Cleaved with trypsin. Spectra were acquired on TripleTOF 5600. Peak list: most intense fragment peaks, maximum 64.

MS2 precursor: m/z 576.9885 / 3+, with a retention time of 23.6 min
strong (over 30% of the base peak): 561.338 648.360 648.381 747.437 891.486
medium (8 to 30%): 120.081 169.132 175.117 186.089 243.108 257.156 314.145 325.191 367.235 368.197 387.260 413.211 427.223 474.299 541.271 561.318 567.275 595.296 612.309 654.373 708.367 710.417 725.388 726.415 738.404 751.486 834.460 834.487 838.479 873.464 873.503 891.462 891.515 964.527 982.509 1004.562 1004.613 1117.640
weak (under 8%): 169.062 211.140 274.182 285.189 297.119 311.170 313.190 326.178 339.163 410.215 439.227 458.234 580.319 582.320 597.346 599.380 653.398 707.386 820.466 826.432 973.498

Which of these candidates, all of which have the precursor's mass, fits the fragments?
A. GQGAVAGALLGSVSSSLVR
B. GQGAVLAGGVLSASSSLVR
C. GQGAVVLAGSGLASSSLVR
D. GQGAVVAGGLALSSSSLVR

Final answer: A, GQGAVAGALLGSVSSSLVR.

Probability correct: 99%
Interpreted peaks: 169.062 b2-NH3+; 175.117 y1+; 186.089 b2+; 243.108 b3+; 257.156 y2-NH3+; 274.182 y2+; 297.119 b4-NH3+; 313.190 int(AGAL); 314.145 b4+; 387.260 y3+; 413.211 b5+; 474.299 y4+; 541.271 b7+; 561.338 y5+; 595.296 b8-NH3+; 612.309 b8+; 648.360 y6+; 707.386 b9-H2O+; 708.367 b9-NH3+; 725.388 b9+; 747.437 y7+; 820.466 b10-H2O+; 834.460 y8+; 838.479 b10+; 873.464 y9-H2O+; 891.486 y9+; 964.527 b12-H2O+; 982.509 b12+; 1004.562 y10+; 1117.640 y11+